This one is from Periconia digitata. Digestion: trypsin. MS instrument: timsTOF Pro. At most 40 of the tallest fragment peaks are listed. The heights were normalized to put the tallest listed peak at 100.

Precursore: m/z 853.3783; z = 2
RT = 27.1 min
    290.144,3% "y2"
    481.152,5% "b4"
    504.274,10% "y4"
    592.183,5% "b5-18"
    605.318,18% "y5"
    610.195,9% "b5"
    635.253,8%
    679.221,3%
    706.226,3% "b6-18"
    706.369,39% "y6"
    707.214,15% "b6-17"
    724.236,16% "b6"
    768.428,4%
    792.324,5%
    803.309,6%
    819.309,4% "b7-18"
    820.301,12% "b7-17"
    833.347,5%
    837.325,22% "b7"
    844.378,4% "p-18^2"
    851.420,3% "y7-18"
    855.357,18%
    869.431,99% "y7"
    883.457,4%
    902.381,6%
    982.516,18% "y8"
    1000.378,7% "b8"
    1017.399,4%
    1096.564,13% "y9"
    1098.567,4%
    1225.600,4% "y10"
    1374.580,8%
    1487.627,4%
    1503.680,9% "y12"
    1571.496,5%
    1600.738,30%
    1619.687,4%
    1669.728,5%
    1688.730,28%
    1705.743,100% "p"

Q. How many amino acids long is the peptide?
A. Residues: 14.

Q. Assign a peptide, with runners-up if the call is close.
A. SDYDENIYTTTIDR - very strong, 99%